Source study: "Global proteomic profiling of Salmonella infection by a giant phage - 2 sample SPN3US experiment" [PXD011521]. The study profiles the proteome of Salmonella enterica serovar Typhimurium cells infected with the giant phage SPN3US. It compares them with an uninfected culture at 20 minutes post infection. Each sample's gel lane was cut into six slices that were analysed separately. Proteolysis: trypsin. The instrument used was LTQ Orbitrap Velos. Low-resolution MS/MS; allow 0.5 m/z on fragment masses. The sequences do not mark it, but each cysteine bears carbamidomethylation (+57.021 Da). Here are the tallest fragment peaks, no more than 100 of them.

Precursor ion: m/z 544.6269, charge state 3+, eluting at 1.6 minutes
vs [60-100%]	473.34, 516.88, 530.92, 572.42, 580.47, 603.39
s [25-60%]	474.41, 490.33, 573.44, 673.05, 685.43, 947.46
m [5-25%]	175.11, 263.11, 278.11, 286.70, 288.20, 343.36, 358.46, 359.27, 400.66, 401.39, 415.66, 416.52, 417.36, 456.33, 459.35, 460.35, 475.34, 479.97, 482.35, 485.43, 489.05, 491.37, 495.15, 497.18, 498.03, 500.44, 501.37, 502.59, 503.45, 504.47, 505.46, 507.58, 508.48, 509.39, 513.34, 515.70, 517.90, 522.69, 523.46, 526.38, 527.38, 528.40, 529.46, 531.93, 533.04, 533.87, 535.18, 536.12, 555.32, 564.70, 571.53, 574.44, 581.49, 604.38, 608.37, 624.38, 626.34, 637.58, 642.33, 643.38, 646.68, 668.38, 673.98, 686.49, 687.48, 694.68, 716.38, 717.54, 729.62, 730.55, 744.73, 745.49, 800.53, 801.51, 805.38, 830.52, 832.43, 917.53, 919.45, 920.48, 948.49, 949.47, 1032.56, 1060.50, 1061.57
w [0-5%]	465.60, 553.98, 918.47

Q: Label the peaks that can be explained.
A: 175.11: y1, 288.20: y2, 359.27: y3, 473.34: y4, 572.42: y5, 685.43: y6, 800.53: y7, 832.43: b7, 947.46: b8, 580.47: b10++, 637.58: b11++, 673.05: b12++, 729.62: b13++, 456.33: y4-NH3, 571.53: b10-H2O++, 286.70: y5++ or b5++, 530.92: b9++ or y9++, 555.32: b5-NH3 or y5-NH3, 1060.50: b9 or y9, 573.44: y5 isotope, 686.49: y6 isotope, 801.51: y7 isotope, 948.49: b8 isotope

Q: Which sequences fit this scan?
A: LQENSLFDIVNAIR
Estimated confidence: firm
Could also be: n/a

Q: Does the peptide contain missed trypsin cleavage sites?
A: No.